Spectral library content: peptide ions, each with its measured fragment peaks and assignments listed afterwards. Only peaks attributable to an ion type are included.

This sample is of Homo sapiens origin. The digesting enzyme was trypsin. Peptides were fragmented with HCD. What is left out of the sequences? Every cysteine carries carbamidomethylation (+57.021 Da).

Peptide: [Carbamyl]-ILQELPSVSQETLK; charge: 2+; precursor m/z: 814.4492
129.102 282 "a1"
130.086 36 "y1-17"
147.113 55 "y1"
157.097 272 "b1"
260.197 61 "y2"
266.150 65 "internal PSV-18"
270.181 271 "b2"
284.161 52 "internal PSV"
345.141 44 "internal SQE"
353.182 40 "internal LQE-18"
361.246 45 "y3"
371.192 722 "internal LQE"
398.239 144 "b3"
446.188 37 "internal SQET"
484.276 125 "internal LQEL"
490.285 91 "y4"
494.770 47 "y9^2+"
499.252 66 "internal PSVSQ"
527.282 232 "b4"
601.323 39 "y5-17"
618.346 41 "y5"
628.292 91 "internal PSVSQE"
705.377 174 "y6"
891.481 131 "y8"
970.519 102 "y9-18"
988.530 1000 "y9"
1101.615 179 "y10"
1230.658 92 "y11"
Certainty: very high

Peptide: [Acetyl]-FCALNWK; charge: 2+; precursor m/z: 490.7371
120.081 327 "imm(F)"
129.103 122 "y1-18"
130.087 110 "y1-17"
133.044 105 "imm(C(cam))"
147.113 117 "y1"
159.092 122 "imm(W)"
162.092 1000 "a1"
185.130 57 "internal AL"
204.083 44 "internal CA-28"
232.076 69 "internal CA"
273.135 66 "internal NW-28"
299.173 100 "internal ALN"
301.133 45 "internal NW"
315.184 16 "y2-18"
316.167 18 "y2-17"
322.125 79 "a2"
333.193 169 "y2"
345.159 79 "internal CAL"
350.120 93 "b2"
421.156 82 "b3"
447.236 186 "y3"
560.325 130 "y4"
631.359 324 "y5"
774.371 19 "y6-17"
791.390 328 "y6"
Certainty: very high

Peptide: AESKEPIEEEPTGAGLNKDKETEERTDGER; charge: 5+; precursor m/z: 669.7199
173.092 465 "a2"
175.119 405 "y1"
201.086 344 "b2"
327.165 257 "internal PTGA"
340.186 116 "internal EPI"
345.176 168 "internal ESK"
355.196 161 "internal KEP"
361.182 360 "y3"
431.702 306 "y7^2+"
442.228 113 "internal SKEP"
527.244 221 "b5-18"
545.255 239 "b5"
642.305 201 "b6"
649.983 335 "y17^3+"
675.317 235 "y11^2+"
702.671 592 "y19^3+"
724.323 160 "y12-17^2+"
732.820 117 "y12^2+"
735.022 1000 "y20^3+"
755.383 165 "b7"
884.422 144 "b8"
938.950 177 "y16^2+"
1054.003 215 "b20-17^2+"
Certainty: very high

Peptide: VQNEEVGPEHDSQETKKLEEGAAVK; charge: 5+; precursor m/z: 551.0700
101.071 52 "imm(Q)"
102.055 136 "imm(E)"
110.071 51 "imm(H)"
129.102 476 "y1-18"
130.086 149 "y1-17"
147.112 134 "y1"
211.108 123 "b2-17"
228.134 345 "b2"
355.124 44 "internal NEE-18"
373.134 161 "internal NEE"
471.221 48 "b4"
536.818 50 "y10^2+"
590.638 124 "y16^3+"
600.260 147 "b5"
665.999 318 "y18^3+"
685.010 1000 "y19^3+"
703.356 42 "y7"
718.035 372 "y20^3+"
761.046 220 "y21^3+"
761.376 415 "y21^3+ iso1"
804.052 106 "y22^3+"
816.443 53 "y8"
816.922 93 "y15^2+"
885.448 119 "y16^2+"
Certainty: high

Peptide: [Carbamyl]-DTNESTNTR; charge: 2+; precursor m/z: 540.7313
131.045 147 "a1"
159.040 137 "b1"
171.077 77 "internal ST-18"
175.119 239 "y1"
189.087 117 "internal ST"
198.087 82 "internal TN-18"
199.071 111 "internal ES-18"
216.097 150 "internal TN"
217.082 83 "internal ES"
226.082 87 "internal NE-18"
242.077 103 "b2-18"
244.092 105 "internal NE"
258.156 96 "y2-18"
259.140 59 "y2-17"
260.088 41 "b2"
276.167 138 "y2"
313.114 102 "internal NES-18"
331.125 48 "internal NES"
356.121 79 "b3-18"
390.210 175 "y3"
473.248 75 "y4-18"
491.257 421 "y4"
560.278 100 "y5-18"
561.266 66 "y5-17"
578.289 1000 "y5"
689.320 196 "y6-18"
707.332 543 "y6"
804.347 172 "y7-17"
821.375 324 "y7"
905.404 83 "y8-17"
922.424 96 "y8"
Certainty: very high

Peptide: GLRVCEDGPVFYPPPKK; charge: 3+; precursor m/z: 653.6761
102.055 26 "imm(E)"
120.081 437 "imm(F)"
129.102 268 "y1-18"
130.086 40 "y1-17"
136.075 315 "imm(Y)"
143.117 28 "a2"
147.112 78 "y1"
155.081 26 "internal GP"
169.133 107 "internal PV-28"
195.113 24 "internal PP"
197.128 40 "internal PV"
226.154 30 "internal PK"
283.143 72 "internal FY-28"
283.685 138 "y5^2+"
311.138 24 "internal FY"
323.206 29 "internal PPK"
327.212 27 "b3"
365.215 38 "y6^2+"
372.260 78 "y3"
415.692 19 "b7^2+"
420.259 68 "internal PPPK"
435.196 21 "b8-18^2+"
444.204 77 "b8^2+"
451.302 25 "y4-18"
469.311 274 "y4"
483.723 30 "b9-18^2+"
492.731 208 "b9^2+"
533.262 26 "b10-18^2+"
536.813 34 "y9^2+"
542.263 175 "b10^2+"
566.365 1000 "y5"
586.309 28 "b5"
615.798 90 "b11^2+"
715.356 31 "b6"
729.433 227 "y6"
830.385 179 "b7"
869.396 23 "b8-18"
876.502 251 "y7"
887.400 357 "b8"
975.557 35 "y8"
1055.524 24 "a10"
1083.522 263 "b10"
1230.594 130 "b11"
Certainty: very high